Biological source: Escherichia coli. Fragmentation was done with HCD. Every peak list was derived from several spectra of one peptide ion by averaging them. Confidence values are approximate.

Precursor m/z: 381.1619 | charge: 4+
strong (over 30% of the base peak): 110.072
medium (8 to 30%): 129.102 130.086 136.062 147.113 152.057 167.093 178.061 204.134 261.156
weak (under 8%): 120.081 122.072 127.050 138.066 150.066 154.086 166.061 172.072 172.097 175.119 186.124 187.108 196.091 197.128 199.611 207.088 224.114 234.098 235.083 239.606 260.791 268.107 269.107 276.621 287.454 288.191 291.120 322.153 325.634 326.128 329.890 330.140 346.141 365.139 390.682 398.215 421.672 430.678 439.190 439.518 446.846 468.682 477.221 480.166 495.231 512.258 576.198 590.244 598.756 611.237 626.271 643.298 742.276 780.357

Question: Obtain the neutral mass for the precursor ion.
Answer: By the relation M = (m/z − 1.00728) × 4, M is 1520.618 Da.

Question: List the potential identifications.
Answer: MGHGNMNHMNHGGK - 0.99

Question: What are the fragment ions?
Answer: 110.072 [immonium H], 129.102 [y1-H2O+], 130.086 [y1-NH3+], 147.113 [y1+], 172.072 [internal-GN], 186.124 [y2-H2O+], 187.108 [y2-NH3+], 199.611 [y4++], 204.134 [y2+], 260.791 [y7+++], 261.156 [y3+], 269.107 [internal-HM], 322.153 [y6++], 326.128 [b3+], 365.139 [b4-H2O+], 390.682 [y7++], 398.215 [y4+], 439.190 [y8-NH3++], 480.166 [b5-NH3+], 495.231 [y5-NH3+], 512.258 [y5+], 590.244 [y11-NH3++], 598.756 [y11++], 626.271 [y6-NH3+], 643.298 [y6+], 742.276 [b7+], 780.357 [y7+]

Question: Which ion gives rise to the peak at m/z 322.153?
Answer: The ion observed at m/z 322.153 is y6++. It represents the last 6 residues (MNHGGK), charge 2+.

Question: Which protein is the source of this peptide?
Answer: Multicopper oxidase CueO (cueO, P36649), residues 388 to 401.